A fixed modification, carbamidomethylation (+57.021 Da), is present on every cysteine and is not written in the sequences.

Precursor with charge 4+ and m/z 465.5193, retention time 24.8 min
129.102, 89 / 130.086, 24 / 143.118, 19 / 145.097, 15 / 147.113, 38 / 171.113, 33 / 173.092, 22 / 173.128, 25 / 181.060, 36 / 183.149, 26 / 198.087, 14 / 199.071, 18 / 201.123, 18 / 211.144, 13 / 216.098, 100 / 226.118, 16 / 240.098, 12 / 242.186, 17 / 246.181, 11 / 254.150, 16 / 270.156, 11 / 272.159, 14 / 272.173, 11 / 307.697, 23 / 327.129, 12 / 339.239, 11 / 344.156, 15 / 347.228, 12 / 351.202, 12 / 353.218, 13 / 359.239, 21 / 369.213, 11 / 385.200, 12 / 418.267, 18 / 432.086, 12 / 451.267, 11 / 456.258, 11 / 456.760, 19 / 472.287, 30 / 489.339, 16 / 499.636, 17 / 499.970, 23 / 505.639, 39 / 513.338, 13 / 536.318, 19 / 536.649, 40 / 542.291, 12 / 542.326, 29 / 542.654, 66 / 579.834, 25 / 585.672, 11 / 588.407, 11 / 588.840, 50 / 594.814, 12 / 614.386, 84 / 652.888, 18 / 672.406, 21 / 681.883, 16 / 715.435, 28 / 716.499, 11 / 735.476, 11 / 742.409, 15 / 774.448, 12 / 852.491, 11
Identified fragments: 147.113 is y1 +K, 246.181 is y2 +V, 347.228 is y3 +T, 418.267 is y4 +A, 614.386 is y6 +PV, 307.697 is y6^2, 715.435 is y7 +T, 852.491 is y8 +H, 588.840 is y11^2 +PQV, 652.888 is y12^2 +K, 505.639 is y14^3 +PL, 216.098 is b2 +SQ, 344.156 is b3 +Q, 129.102 is y1-18, 130.086 is y1-17, 201.123 is y4-17^2, 579.834 is y11-18^2, 198.087 is b2-18, 199.071 is b2-17, 327.129 is b3-17, 254.150 is internal-VAT-18, 272.159 is internal-VAT, 339.239 is internal-PLK, 369.213 is internal-TPVA
Best hit: SQQPLKPQVHTPVATVK isolated at M+1 (prob. 90%)
Modified residues: none | Molecular formula: C83H140N24O24 | Explained intensity: 48% | Protein: SCY1-like protein 2 (SCYL2, Q6P3W7) | Protein positions: 698-714 | Measured neutral mass: 1858.048 Da (M+1 peak)

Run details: The sample originates from Homo sapiens. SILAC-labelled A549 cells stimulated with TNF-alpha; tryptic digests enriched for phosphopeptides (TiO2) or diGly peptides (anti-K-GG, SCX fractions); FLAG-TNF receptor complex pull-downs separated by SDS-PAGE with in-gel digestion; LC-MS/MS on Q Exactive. Recorded for this sample: strain: A549; material: cells; treatment: TNF-alpha; extract: FLAG-TNF receptor complex pull-down, in-gel digestion; method: SILAC labelling; fraction: 3. enzyme=trypsin. MS2 fragmentation method: HCD.